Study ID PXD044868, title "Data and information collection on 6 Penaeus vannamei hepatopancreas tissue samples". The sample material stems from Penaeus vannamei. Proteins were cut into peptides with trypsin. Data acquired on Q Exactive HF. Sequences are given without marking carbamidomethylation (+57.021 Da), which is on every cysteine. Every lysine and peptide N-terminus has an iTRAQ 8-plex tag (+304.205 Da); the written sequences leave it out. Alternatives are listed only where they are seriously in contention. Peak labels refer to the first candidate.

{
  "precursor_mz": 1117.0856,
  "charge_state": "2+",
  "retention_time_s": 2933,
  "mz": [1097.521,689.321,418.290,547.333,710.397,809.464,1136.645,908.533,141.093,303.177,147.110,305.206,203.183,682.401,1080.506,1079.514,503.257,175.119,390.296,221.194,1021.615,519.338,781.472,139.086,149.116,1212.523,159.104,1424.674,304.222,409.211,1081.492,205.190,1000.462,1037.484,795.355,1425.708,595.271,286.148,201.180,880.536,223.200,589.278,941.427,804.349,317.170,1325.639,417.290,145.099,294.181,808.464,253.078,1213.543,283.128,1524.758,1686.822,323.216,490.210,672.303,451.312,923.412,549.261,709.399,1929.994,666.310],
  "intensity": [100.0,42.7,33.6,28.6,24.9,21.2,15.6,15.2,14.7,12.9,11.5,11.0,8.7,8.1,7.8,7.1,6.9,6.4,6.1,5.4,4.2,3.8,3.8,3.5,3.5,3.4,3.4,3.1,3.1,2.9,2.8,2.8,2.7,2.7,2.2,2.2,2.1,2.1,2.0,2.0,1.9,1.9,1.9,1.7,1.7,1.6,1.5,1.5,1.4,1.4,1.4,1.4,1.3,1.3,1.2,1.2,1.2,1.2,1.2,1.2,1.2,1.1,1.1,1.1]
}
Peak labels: 175.119 -> y1 +R | 303.177 -> y2 +Q | 503.257 -> y4 +AE | 689.321 -> y6 +GE | 804.349 -> y7 +D | 1000.462 -> y9 +PV | 1097.521 -> y10 +P | 549.261 -> y10 2+ | 1212.523 -> y11 +D | 1325.639 -> y12 +I | 1424.674 -> y13 +V | 1686.822 -> y15 +YV | 418.290 -> b1 +I | 547.333 -> b2 +E | 710.397 -> b3 +Y | 809.464 -> b4 +V | 908.533 -> b5 +V | 1021.615 -> b6 +I | 1136.645 -> b7 +D | 286.148 -> y2-NH3 | 672.303 -> y6-NH3 | 1079.514 -> y10-H2O | 1080.506 -> y10-NH3 | 390.296 -> a1 | 519.338 -> a2 | 682.401 -> a3 | 781.472 -> a4 | 880.536 -> a5 | 294.181 -> internal PPV | 595.271 -> internal PPVDGE
Rank 1: IEYVVIDPPVDGEAEQR
Estimated confidence: almost certain, 99%
Close rivals: nothing close
Modified residues: only the fixed ones
Elemental formula: C92[13C]7H157N24[15N]O33
Bonds covered: 13 of 16
From protein: Fibronectin type-III domain-containing protein (C7M84_009145, A0A3R7PHX2)
Protein positions: 1299-1315
Precursor neutral mass: 2232.157 Da
Peptide ends: one end was not made by the enzyme
Residues the ladder does not order: P9-V10, G12-E13, A14-E15